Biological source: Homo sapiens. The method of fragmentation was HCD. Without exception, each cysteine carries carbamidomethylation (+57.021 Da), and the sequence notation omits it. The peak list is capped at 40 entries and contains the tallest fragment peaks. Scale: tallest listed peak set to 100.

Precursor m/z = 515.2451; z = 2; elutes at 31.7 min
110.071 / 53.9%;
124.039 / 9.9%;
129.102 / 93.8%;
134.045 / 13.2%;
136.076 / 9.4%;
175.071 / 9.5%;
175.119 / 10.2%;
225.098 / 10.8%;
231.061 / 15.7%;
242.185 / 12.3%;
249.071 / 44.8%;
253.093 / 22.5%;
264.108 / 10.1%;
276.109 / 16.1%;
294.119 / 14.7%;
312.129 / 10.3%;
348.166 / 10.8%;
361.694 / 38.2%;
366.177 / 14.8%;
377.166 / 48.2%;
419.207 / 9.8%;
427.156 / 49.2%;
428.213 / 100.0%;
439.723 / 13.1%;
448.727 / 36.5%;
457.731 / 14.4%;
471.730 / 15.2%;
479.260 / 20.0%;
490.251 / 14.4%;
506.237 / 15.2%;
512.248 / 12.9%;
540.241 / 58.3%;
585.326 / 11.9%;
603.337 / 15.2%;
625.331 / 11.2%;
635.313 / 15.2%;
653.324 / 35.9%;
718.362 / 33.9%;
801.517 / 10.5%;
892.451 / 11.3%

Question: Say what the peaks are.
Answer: 134.045 -> y_1 | 249.071 -> y_2 | 377.166 -> y_3 | 490.251 -> y_4 | 603.337 -> y_5 | 718.362 -> y_6 | 428.213 -> y_7^2+ | 471.730 -> y_8^2+ | 175.071 -> b_2 | 312.129 -> b_3 | 427.156 -> b_4 | 540.241 -> b_5 | 653.324 -> b_6 | 448.727 -> b_8^2+ | 231.061 -> y_2-H2O | 585.326 -> y_5-H2O | 419.207 -> y_7-H2O^2+ | 294.119 -> b_3-H2O | 635.313 -> b_6-H2O | 439.723 -> b_8-H2O^2+ | 512.248 -> a_5 | 625.331 -> a_6 | 506.237 -> p-H2O^2+ | 225.098 -> internal SH | 242.185 -> internal LK | 253.093 -> internal HD | 366.177 -> internal HDL | 479.260 -> internal HDLL | 110.071 -> imm H

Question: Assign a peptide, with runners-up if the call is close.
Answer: SSHDLLKDD (99%)

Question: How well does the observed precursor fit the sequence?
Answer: Since the calculated m/z is 515.2460, the error works out to -1.8 ppm.

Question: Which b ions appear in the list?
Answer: b2, b3, b4, b5, b6 and b8.

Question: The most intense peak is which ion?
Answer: The signal at m/z 428.213 corresponds to y_7^2+, namely the last 7 residues (HDLLKDD), charge 2+.

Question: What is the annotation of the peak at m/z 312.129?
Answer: m/z 312.129 = b_3; the first 3 residues (SSH), charge 1+.